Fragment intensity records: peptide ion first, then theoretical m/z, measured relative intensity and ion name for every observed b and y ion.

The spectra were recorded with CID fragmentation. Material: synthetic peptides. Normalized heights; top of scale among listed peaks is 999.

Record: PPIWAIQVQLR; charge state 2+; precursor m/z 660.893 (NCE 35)
195.1128   13 b2
288.2030   35 y2
308.1969   148 b3
322.1979   1 y5^2
414.2585   2 y7^2
416.2616   118 y3
494.2762   180 b4
507.2982   43 y8^2
515.3300   200 y4
563.8402   25 y9^2
565.3133   190 b5
612.3666   277 y10^2
643.3886   461 y5
678.3973   113 b6
756.4727   587 y6
806.4559   87 b7
827.5098   815 y7
905.5244   63 b8
1013.5891   999 y8
1033.5829   55 b9
1126.6731   241 y9
1146.6670   39 b10
1223.7260   199 y10

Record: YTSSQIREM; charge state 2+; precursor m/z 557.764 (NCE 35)
265.1183   169 b2
279.1009   55 y2
338.6760   19 y5^2
352.1503   7 b3
382.1920   12 y6^2
418.7167   20 b7^2
425.7080   61 y7^2
435.2020   261 y3
439.1823   21 b4
476.2318   86 y8^2
483.2380   150 b8^2
548.2861   999 y4
567.2409   39 b5
676.3447   103 y5
680.3250   75 b6
763.3767   118 y6
836.4261   133 b7
850.4088   558 y7
951.4564   34 y8
965.4687   50 b8

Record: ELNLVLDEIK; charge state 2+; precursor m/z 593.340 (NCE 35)
243.1339   42 b2
260.1969   40 y2
309.1789   1 y5^2
357.1768   64 b3
389.2395   59 y3
415.2551   4 y7^2
470.2609   87 b4
472.2766   41 y8^2
504.2664   320 y4
569.3293   138 b5
617.3505   999 y5
682.4134   53 b6
716.4189   691 y6
797.4404   24 b7
829.5029   109 y7
926.4829   24 b8
943.5459   173 y8
1039.5670   34 b9
1056.6299   2 y9

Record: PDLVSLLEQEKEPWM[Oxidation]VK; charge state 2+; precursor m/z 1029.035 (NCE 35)
326.1711   86 b3
393.2166   81 y3
425.2395   76 b4
512.2715   90 b5
579.2960   71 y4
625.3555   77 b6
660.3187   32 y10^2
676.3487   737 y5
691.3641   63 b12^2
738.4396   182 b7
773.4027   58 y12^2
805.3913   291 y6
816.9187   139 y13^2
866.4529   110 y14^2
867.4822   237 b8
906.4478   185 b15^2
922.9949   440 y15^2
933.4863   379 y7
955.9821   197 b16^2
980.5084   143 y16^2
995.5408   300 b9
1062.5288   145 y8
1124.5834   254 b10
1190.5874   208 y9
1252.6783   281 b11
1319.6300   313 y10
1381.7209   999 b12
1432.7141   260 y11
1478.7737   24 b13
1545.7981   85 y12
1632.8302   172 y13
1664.8530   120 b14
1731.8986   15 y14
1811.8884   75 b15
1844.9827   2 y15
1910.9568   23 b16